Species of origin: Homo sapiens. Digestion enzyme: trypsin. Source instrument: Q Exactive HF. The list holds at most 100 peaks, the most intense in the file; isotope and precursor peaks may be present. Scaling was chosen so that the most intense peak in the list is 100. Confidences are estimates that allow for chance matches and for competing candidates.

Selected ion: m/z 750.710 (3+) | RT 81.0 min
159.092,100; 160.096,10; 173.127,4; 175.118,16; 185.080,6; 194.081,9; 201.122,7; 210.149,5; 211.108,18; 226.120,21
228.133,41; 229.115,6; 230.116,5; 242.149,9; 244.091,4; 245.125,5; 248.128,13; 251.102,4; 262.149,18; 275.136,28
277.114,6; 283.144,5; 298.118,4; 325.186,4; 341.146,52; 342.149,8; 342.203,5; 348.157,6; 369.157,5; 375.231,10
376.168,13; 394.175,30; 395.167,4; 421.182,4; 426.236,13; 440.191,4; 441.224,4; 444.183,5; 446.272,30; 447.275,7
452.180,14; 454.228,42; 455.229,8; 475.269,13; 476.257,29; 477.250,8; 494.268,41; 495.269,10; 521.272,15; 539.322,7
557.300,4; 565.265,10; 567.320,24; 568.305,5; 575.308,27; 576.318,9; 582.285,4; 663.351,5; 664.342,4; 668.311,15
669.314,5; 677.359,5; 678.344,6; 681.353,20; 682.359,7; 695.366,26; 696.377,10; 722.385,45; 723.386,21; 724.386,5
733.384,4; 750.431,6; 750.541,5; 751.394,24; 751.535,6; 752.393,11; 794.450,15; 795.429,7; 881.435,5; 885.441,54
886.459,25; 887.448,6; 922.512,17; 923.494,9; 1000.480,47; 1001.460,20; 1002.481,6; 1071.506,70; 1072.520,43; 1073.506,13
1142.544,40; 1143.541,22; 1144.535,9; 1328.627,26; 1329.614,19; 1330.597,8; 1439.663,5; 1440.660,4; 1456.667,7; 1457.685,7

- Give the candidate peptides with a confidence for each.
  VQPQDLIQWAADYFEALSR, probability 99%

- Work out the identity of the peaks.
  159.092: imm. W, 160.096: imm. W isotope, 173.127: internal-LS-CO, 175.118: y1+, 201.122: internal-LS, 211.108: b2-NH3+, 226.120: internal-QP, 228.133: b2+, 229.115: internal-DL, 242.149: internal-IQ, 244.091: internal-QD, 245.125: y2-NH3+, 262.149: y2+, 325.186: b3+, 341.146: internal-PQD, 342.149: internal-PQD isotope, 342.203: internal-DLI, 348.157: internal-FEA, 375.231: y3+, 444.183: internal-WAAD, 446.272: y4+, 447.275: y4+ isotope, 454.228: internal-PQDL, 455.229: internal-PQDL isotope, 557.300: y5-H2O+, 575.308: y5+, 663.351: b6-H2O+, 681.353: b6+, 682.359: b6+ isotope, 695.366: internal-PQDLIQ, 722.385: y6+, 723.386: y6+ isotope, 724.386: y6+ 2nd isotope, 794.450: b7+, 885.441: y7+, 922.512: b8+, 1000.480: y8+, 1071.506: y9+, 1142.544: y10+, 1143.541: y10+ isotope, 1144.535: y10+ 2nd isotope, 1328.627: y11+, 1439.663: y12-NH3+, 1440.660: y12-NH3+ isotope, 1456.667: y12+